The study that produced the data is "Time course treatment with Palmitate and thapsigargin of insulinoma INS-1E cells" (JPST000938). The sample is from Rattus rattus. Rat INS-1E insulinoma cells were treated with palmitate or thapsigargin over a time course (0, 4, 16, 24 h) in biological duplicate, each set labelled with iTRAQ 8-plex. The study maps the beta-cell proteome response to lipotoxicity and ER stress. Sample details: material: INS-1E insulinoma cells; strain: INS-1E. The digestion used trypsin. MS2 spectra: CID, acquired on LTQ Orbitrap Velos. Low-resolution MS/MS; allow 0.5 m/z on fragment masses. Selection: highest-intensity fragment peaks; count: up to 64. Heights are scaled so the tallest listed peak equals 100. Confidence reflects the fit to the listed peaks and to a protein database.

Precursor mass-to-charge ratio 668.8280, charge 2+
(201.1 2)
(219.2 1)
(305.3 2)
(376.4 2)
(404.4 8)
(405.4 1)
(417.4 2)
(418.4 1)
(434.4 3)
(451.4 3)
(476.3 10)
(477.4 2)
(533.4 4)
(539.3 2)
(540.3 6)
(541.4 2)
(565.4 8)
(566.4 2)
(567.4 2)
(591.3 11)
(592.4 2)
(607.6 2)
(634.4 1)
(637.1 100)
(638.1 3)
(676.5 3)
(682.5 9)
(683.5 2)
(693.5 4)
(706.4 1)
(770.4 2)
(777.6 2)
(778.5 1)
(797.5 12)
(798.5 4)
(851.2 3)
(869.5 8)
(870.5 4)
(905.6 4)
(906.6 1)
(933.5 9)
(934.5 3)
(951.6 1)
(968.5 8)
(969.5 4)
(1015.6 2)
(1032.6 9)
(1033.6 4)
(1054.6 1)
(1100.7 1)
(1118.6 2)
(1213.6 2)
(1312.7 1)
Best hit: (itraq8)-VYDDM(ox)AFR
Assignment confidence: 0.99
Modifications: an iTRAQ 8-plex tag on the N-terminus and oxidation on M5; Calculated mass: 1335.6436 Da; Explained intensity: 22%; Bonds covered: 5 of 7; Neutral mass: 1335.641 Da; Stretches of unproven order: M5-A6, F7-R8
Assigned peaks: y2-NH3 305.3, b1 404.4, b1 isotope 405.4, a2 539.3, y4 540.3, y4 isotope 541.4, b2 567.4, b3 682.5, b3 isotope 683.5, b4 797.5, b4 isotope 798.5, y7 933.5, y7 isotope 934.5, b6 1015.6